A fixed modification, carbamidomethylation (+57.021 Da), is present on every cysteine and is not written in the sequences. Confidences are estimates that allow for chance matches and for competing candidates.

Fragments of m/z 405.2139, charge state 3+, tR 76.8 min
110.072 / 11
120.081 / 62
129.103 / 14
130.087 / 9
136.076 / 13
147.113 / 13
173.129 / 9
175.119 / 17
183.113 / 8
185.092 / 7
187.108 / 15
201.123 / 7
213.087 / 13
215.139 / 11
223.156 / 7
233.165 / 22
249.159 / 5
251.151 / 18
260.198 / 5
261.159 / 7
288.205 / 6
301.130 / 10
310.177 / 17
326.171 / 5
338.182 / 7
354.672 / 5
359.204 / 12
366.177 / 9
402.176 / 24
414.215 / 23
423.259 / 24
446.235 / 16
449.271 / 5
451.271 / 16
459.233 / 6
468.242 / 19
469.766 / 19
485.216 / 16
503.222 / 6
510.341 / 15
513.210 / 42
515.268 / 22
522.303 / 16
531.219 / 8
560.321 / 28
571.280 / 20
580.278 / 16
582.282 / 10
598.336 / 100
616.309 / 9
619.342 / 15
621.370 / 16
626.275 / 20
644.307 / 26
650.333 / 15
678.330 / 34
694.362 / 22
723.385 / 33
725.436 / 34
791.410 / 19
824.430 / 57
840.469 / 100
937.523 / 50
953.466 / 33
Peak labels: {"imm H": 110.072, "imm F": 120.081, "y1-H2O": 129.103, "y1-NH3": 130.087, "imm Y": 136.076, "y1": 147.113, "a2": 233.165, "b2": 261.159, "y2": 310.177, "int(TYH)": 402.176, "int(YHL)": 414.215, "y3": 423.259, "y7-H2O^2": 468.242, "int(ETYH)": 531.219, "y4": 560.321, "y5": 723.385, "y6": 824.430, "y7": 953.466}
Proposed peptide: FLETYHLYK
Probability correct: 0.99
Chemical formula: C60H84N12O15
Calculated mass: 1212.6179 Da
Mass error: +1.6 ppm
Intensity explained: 33%
Bonds covered: 7 of 8
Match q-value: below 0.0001
Observed mass: 1212.620 Da
Residues the ladder does not order: F1-L2

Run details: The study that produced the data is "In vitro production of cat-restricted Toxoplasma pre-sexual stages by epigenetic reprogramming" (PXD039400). The study covers Homo sapiens and Toxoplasma gondii RH. Recorded for this sample: strain: RH AP2XII-1 mAID / AP2XI-2 mAID; material: infected human foreskin fibroblast cells; genotype: AP2XII-1 and AP2XI-2 conditional double knockdown (auxin-inducible degron); treatment: indole-3-acetic acid (AP2 depletion); time: 48 h; medium: DMEM with 10% fetal bovine serum. Cleavage enzyme: trypsin. MS instrument: Q Exactive HF.